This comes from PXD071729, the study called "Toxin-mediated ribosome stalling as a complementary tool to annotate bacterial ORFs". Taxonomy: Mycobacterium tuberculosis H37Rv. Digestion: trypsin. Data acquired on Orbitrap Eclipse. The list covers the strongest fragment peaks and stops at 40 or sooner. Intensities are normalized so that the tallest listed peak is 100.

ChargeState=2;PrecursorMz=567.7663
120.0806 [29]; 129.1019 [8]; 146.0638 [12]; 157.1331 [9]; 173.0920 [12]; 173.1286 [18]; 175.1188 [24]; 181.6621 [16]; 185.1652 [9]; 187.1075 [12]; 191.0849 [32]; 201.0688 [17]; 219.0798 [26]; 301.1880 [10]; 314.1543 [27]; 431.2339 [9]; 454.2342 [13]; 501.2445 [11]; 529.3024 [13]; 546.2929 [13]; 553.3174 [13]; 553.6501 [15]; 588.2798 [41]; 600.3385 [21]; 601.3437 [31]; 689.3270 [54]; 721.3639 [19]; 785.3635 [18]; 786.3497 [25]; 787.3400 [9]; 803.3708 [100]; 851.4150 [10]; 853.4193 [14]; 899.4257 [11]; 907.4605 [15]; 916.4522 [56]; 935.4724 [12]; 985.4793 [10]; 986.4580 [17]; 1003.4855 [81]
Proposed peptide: MSLNTSYYR (firm)
Modifications: none
Molecular formula: C49H75N13O16S
Calculated monoisotopic mass: 1133.5175 Da
Error: +0.4 ppm
Matched intensity: 62%
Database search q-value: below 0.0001
Protein: Penicillin-binding protein 1A (ponA1, P71707)
Position in protein: 539-547
Measured neutral mass: 1133.518 Da
Residues whose order the peaks leave open: none
Peak labels:
803.3708	y6
1003.4855	y8
916.4522	y7
689.3270	y5
588.2798	y4
191.0849	a2
314.1543	b3-H2O
219.0798	b2
786.3497	y6-NH3
175.1188	y1
785.3635	y6-H2O
986.4580	y8-NH3
201.0688	b2-H2O
899.4257	y7-NH3
501.2445	y3
985.4793	y8-H2O